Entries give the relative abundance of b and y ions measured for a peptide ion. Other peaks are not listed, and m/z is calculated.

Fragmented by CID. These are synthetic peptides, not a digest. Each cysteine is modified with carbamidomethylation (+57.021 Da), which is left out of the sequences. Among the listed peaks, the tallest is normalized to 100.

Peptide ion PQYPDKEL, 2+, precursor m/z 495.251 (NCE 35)
226.119|59 b2
261.145|4 y2
301.163|3 y5^2+
365.182|2 b6^2+
382.695|2 y6^2+
389.239|57 y3
429.703|57 b7^2+
446.724|2 y7^2+
486.235|44 b4
504.266|7 y4
601.262|77 b5
729.357|20 b6
764.383|100 y6
858.399|7 b7
892.441|4 y7

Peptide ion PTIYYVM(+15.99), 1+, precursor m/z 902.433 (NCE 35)
265.122|3 y2
312.192|5 b3
428.185|18 y3
475.255|18 b4
591.248|29 y4
638.318|63 b5
704.332|8 y5
737.387|100 b6
805.380|1 y6

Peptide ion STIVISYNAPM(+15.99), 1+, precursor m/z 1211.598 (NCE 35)
448.186|2 y4
514.324|1 b5
611.249|3 y5
698.281|9 y6
764.419|2 b7
811.365|3 y7
878.462|6 b8
910.434|3 y8
949.499|100 b9
1046.552|5 b10

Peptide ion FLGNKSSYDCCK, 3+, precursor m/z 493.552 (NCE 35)
234.091|2 y3^2+
261.160|8 b2
467.174|2 y3
582.201|2 y4
609.748|100 y10^2+
666.290|9 y11^2+

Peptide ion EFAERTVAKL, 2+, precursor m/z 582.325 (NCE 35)
260.197|24 y2
277.118|6 b2
331.234|21 y3
408.751|9 y7^2+
430.302|3 y4
444.269|12 y8^2+
452.730|3 b8^2+
477.198|3 b4
516.777|52 b9^2+
517.803|48 y9^2+
531.350|6 y5
633.299|6 b5
687.451|15 y6
734.347|6 b6
816.494|18 y7
833.415|55 b7
887.531|61 y8
904.452|100 b8
1032.547|6 b9

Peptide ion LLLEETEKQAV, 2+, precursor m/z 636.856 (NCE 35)
189.123|3 y2
227.175|7 b2
317.182|3 y3
340.259|4 b3
445.277|8 y4
469.302|6 b4
478.769|2 b8^2+
523.772|8 y9^2+
542.798|66 b9^2+
574.320|5 y5
578.316|100 b10^2+
580.314|2 y10^2+
598.345|7 b5
675.367|9 y6
699.392|4 b6
804.410|8 y7
828.435|11 b7
933.452|9 y8
956.530|15 b8
1046.536|11 y9
1084.589|24 b9
1155.626|9 b10

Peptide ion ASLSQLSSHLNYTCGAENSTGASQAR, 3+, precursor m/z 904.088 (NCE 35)
374.215|12 y3
461.247|56 y4
532.284|25 y5
546.257|12 y11^2+
569.796|12 b11^2+
589.305|75 y6
600.335|12 b6
651.328|31 b12^2+
654.784|25 y13^2+
687.367|12 b7
690.353|56 y7
701.852|19 b13^2+
705.307|56 y14^2+
774.399|44 b8
777.385|62 y8
781.867|19 b14^2+
786.839|31 y15^2+
810.378|25 b15^2+
843.860|12 y16^2+
845.896|75 b16^2+
891.428|100 y9
910.418|6 b17^2+
967.439|69 b18^2+
968.932|12 y18^2+
1010.955|69 b19^2+
1012.448|19 y19^2+
1020.470|69 y10
1024.542|19 b10
1055.964|12 y20^2+
1061.479|31 b20^2+
1089.990|25 b21^2+
1091.508|19 y11
1112.506|12 y21^2+
1125.508|100 b22^2+
1138.585|38 b11
1148.529|31 y12
1169.024|25 b23^2+
1176.535|6 y22^2+
1220.051|6 y23^2+
1233.053|44 b24^2+
1268.572|44 b25^2+
1301.648|56 b12
1308.560|19 y13
1320.109|6 y25^2+
1402.696|19 b13
1409.607|12 y14
1562.727|6 b14